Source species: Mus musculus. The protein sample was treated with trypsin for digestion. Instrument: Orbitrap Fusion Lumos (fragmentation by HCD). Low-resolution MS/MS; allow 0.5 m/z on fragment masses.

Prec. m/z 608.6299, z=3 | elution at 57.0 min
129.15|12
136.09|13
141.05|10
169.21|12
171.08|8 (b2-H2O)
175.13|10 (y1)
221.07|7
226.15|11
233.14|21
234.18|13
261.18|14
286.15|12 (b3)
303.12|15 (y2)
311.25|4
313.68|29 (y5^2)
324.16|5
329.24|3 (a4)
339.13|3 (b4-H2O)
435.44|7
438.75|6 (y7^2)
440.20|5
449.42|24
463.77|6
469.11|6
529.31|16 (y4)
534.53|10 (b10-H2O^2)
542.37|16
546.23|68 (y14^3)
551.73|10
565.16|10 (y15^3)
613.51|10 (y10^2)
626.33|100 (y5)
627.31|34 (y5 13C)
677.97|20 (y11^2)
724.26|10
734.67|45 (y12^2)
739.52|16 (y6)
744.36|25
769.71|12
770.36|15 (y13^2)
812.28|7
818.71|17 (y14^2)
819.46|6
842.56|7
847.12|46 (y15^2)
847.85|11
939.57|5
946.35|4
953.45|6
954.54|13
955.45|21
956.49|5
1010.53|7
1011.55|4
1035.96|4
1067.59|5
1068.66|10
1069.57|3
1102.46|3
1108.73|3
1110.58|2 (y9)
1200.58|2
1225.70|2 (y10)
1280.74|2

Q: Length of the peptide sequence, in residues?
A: 16 residues.

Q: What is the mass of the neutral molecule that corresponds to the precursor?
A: Evaluating 3 × (m/z − 1.00728) gives 1822.868 Da.

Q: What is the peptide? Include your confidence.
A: MGPALEDFSHLPPEQR
Chance of being right: 99%

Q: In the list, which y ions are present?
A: y1, y2, y4, y5, y6, y7, y9, y10, y11, y12, y13, y14 and y15.

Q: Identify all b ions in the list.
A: b3.

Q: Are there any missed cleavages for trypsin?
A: No, none.

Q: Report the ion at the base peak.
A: Assignment for m/z 626.33: y5, i.e. the last 5 residues (PPEQR), charge 1+.